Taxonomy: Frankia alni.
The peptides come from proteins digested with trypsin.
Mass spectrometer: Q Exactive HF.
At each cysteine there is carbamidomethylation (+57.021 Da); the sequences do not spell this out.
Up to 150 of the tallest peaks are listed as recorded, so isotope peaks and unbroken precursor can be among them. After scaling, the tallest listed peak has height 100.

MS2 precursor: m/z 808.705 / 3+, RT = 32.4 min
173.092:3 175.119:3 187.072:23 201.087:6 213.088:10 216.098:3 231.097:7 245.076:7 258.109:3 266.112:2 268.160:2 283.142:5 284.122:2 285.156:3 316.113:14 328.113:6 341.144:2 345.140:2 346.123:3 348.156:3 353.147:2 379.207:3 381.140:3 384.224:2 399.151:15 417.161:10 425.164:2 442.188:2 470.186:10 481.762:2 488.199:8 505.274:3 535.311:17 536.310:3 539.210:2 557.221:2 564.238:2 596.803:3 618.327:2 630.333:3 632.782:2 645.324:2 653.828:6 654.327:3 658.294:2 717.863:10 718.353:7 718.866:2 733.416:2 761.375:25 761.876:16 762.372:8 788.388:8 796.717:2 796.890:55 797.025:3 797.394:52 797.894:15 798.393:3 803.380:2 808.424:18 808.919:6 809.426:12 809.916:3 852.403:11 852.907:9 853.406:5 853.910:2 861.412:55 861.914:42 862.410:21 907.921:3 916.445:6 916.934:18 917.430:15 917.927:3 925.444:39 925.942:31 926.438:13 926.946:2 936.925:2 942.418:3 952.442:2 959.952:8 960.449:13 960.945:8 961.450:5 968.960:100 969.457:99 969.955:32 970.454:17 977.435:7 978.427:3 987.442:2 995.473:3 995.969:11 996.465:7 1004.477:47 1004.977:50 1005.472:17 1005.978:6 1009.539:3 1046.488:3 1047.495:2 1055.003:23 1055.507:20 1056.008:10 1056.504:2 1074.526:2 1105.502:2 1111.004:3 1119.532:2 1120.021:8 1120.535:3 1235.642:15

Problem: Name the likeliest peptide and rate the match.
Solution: ADETASQEASQNTEAAVADRGFR
Est. probability: 99%

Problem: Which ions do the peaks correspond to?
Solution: y18²⁺ at 968.96; y18²⁺ isotope at 969.46; y15²⁺ at 796.89; y16²⁺ at 861.41; y15²⁺ isotope at 797.39; y19²⁺ isotope at 1004.98; y19²⁺ at 1004.48; y16²⁺ isotope at 861.91; y17²⁺ at 925.44; y18²⁺ 2nd isotope at 969.96; y17²⁺ isotope at 925.94; y14²⁺ at 761.38; y20²⁺ at 1055.00; b2 at 187.07; y16²⁺ 2nd isotope at 862.41; y20²⁺ isotope at 1055.51; y17-NH3²⁺ at 916.93; y19²⁺ 2nd isotope at 1005.47; y18²⁺ 3rd isotope at 970.45; y4 at 535.31; y14²⁺ isotope at 761.88; y15²⁺ 2nd isotope at 797.89; b4-H2O at 399.15; y17-NH3²⁺ isotope at 917.43; b3 at 316.11; y17²⁺ 2nd isotope at 926.44; y18-NH3²⁺ at 960.45; y19-NH3²⁺ at 995.97; y16-H2O²⁺ at 852.40; y20²⁺ 2nd isotope at 1056.01; b4 at 417.16; b5-H2O at 470.19; y13²⁺ at 717.86; internal ET-H2O at 213.09; y16-H2O²⁺ isotope at 852.91; b5 at 488.20; y18-NH3²⁺ isotope at 960.95; y18-H2O²⁺ at 959.95; y14²⁺ 2nd isotope at 762.37; internal ET at 231.10; y19-NH3²⁺ isotope at 996.47; internal DE at 245.08; y19²⁺ 3rd isotope at 1005.98; internal EA at 201.09; y17-H2O²⁺ at 916.45; internal DET-H2O at 328.11; y12²⁺ at 653.83; y18-NH3²⁺ 2nd isotope at 961.45; y16-H2O²⁺ 2nd isotope at 853.41; y17-NH3²⁺ 2nd isotope at 917.93; y21-NH3²⁺ at 1111.00; internal DET at 346.12; internal SQ at 216.10; y3 at 379.21; y15²⁺ 3rd isotope at 798.39; y20-NH3²⁺ at 1046.49; internal TA at 173.09; y4 isotope at 536.31; y1 at 175.12; y19-H2O²⁺ at 995.47; y12²⁺ isotope at 654.33; internal QE at 258.11; y11²⁺ at 596.80; b6-H2O at 557.22; y17²⁺ 3rd isotope at 926.95; y21²⁺ at 1119.53; y10-NH3 at 1074.53; y20²⁺ 3rd isotope at 1056.50; y4²⁺ at 268.16; internal SQE at 345.14; y16-H2O²⁺ 3rd isotope at 853.91; y9²⁺ at 481.76

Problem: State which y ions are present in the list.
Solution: y1, y3, y4, y9, y11, y12, y13, y14, y15, y16, y17, y18, y19, y20 and y21.

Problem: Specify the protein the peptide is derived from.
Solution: Small ribosomal subunit protein uS17 (rpsQ, Q0RRR2), residues 5 to 27.